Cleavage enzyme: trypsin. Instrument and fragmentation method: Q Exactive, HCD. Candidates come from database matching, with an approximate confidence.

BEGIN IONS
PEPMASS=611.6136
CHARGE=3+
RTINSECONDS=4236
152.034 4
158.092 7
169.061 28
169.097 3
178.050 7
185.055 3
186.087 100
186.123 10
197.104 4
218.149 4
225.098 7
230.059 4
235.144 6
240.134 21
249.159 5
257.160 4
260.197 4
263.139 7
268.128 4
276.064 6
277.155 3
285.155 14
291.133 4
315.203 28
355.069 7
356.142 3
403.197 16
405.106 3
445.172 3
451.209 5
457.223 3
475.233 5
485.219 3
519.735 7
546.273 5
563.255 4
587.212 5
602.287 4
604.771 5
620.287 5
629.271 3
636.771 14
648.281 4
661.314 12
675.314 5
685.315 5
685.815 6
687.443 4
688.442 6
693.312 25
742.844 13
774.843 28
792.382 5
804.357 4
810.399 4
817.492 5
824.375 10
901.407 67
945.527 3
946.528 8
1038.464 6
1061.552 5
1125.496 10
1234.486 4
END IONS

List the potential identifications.
ANVYLM[+15.9949]SHPEEAC[+57.0215]PAK
Confidence: very high

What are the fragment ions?
186.087,b2
901.407,y8
315.203,y3
169.061,b2-NH3
774.843,y13++
693.312,y12++
636.771,y11++
285.155,b3
742.844,y13-CH4SO++
661.314,y12-CH4SO++
824.375,y14++
1125.496,y10
225.098,internal SH
519.735,y9++
263.139,internal VY
158.092,a2
1038.464,y9
235.144,internal VY-CO
249.159,internal YL-CO
792.382,y14-CH4SO++
587.212,internal PEEAC[+57.0215]
546.273,y5
475.233,y4
451.209,y8++
604.771,y11-CH4SO++
675.314,y6
804.357,y7
197.104,internal SH-CO
563.255,y10++
257.160,a3
218.149,y2
268.128,b3-NH3
169.097,internal PA
457.223,y4-H2O
485.219,internal LM[+15.9949]SH
277.155,internal YL